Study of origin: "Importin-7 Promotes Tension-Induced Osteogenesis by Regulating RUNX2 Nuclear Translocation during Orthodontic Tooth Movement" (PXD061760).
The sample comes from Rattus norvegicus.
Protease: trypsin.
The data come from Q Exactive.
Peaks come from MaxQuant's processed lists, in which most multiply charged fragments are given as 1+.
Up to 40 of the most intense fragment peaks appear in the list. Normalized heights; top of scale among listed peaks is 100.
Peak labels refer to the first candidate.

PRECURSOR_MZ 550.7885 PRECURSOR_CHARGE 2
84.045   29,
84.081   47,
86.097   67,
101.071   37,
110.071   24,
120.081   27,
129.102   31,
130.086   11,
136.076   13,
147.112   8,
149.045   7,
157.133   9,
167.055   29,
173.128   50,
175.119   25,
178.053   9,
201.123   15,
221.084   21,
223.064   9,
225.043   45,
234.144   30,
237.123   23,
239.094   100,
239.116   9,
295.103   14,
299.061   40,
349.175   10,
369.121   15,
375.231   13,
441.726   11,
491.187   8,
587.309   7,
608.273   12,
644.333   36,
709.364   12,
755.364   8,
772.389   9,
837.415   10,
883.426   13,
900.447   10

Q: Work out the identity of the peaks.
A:
- y1 +R, 175.119
- y3 +SL, 375.231
- y5 +PD, 587.309
- y6 +G, 644.333
- y7 +Q, 772.389
- y8 +Q, 900.447
- b2 +SL, 201.123
- y7-NH3, 755.364
- y8-NH3, 883.426
- y8-H2O(2+), 441.726
- a2, 173.128
- immonium Q-NH3, 84.045
- immonium L/I, 86.097
- immonium Q, 101.071

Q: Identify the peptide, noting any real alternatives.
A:
- SLQQGPDSLR - 99%

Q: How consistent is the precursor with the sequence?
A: A theoretical m/z of 550.7884 puts the error at +0.2 ppm.

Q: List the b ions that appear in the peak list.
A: b2.

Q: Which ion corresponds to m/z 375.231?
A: The peak at m/z 375.231 is the ion y3, which here means the last 3 residues (SLR), charge 1+.

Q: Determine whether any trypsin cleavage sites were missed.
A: No missed cleavages.